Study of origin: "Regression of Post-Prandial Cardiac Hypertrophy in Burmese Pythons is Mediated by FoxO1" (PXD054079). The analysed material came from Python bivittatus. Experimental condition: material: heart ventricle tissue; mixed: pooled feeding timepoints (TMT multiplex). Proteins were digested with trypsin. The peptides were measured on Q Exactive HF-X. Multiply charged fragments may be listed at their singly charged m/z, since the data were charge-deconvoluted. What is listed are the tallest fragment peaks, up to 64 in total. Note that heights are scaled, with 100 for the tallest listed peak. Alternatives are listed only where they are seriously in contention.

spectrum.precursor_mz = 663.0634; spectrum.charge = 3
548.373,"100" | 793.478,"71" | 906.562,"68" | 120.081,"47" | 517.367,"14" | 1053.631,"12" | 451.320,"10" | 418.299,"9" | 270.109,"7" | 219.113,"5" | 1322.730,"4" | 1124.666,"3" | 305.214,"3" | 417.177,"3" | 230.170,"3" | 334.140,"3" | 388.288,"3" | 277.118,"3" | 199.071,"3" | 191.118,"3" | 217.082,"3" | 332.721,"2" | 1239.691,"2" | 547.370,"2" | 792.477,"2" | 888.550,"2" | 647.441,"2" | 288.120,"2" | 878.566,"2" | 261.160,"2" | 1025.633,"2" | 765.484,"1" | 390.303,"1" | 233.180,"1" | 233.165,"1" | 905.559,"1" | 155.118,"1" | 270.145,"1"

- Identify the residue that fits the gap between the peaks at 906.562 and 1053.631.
  Observed difference: 147.069. Matching residue: phenylalanine (F). Residue mass: 147.068.

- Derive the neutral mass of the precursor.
  With 1.00728 as the proton mass, (m/z − 1.00728) × 3 = 1986.168 Da.

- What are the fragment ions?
  451.320 y1+
548.373 y2+
647.441 y3+
418.299 b1+
517.367 b2+
793.478 b4+
906.562 b5+
1053.631 b6+
1124.666 b7+
1239.691 b8+
888.550 b5-H2O+
1322.730 b9-H2O+
390.303 a1+
765.484 a4+
878.566 a5+
1025.633 a6+
191.118 int FA-CO
199.071 int DT-H2O
217.082 int DT
219.113 int FA
233.165 int LF-CO
261.160 int LF
270.109 int ADT-H2O
277.118 int FE
288.120 int ADT
334.140 int FAD
120.081 immonium F
305.214 intact tag

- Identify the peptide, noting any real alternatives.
  [TMTpro]-IVFELFADTVPK[TMTpro]
Confidence: secure, 99%

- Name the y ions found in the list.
  y1, y2 and y3.

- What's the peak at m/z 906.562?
  mz=906.562; ion=b5+; description=the first 5 residues (IVFEL), charge 1+